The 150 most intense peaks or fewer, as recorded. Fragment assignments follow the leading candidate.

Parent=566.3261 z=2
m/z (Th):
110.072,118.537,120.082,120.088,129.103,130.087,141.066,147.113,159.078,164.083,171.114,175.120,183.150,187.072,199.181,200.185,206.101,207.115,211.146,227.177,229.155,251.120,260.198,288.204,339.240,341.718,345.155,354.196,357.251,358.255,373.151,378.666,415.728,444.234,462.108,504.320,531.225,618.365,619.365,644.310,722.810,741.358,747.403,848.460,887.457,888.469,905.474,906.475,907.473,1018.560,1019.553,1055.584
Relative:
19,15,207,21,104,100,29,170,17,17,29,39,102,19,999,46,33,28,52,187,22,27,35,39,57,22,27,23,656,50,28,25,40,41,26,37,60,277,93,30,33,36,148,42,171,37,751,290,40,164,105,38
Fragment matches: y(1) 147.113 | y(2) 260.198 | y(3) 357.251 | y(4) 504.320 | y(6) 618.365 | y(7) 747.403 | y(8) 848.460 | y(9) 905.474 | y(10) 1018.560 | b(2) 227.177 | y(1)-H2O 129.103 | y(1)-NH3 130.087 | y(3)-H2O 339.240 | y(8)-H2O^2+ 415.728 | y(9)-H2O 887.457 | y(9)-H2O^2+ 444.234 | a(2) 199.181 | GT-H2O internal 141.066 | GT internal 159.078 | LG internal 171.114 | PL-CO internal 183.150 | EG internal 187.072 | PL internal 211.146 | immonium F 120.082 | a(2) isotope 200.185 | y(3) isotope 358.255 | y(6) isotope 619.365 | y(9) isotope 906.475 | y(9) 2nd isotope 907.473
Leading candidate: ILGTEGGFPLK - very high
Mods: none | Elemental formula: C53H86N12O15 | Mass error: +3.6 ppm | Intensity explained: 87% | Bonds covered: 9 of 10 | Source protein: Cytoplasmic dynein 2 intermediate chain 2 (DYNC2I2, Q96EX3) | Position in protein: 351-361 | Taxon: Homo sapiens | Precursor neutral mass: 1130.638 Da | Order not shown by the fragments: none

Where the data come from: organism=Homo sapiens. Fragmentation method: HCD.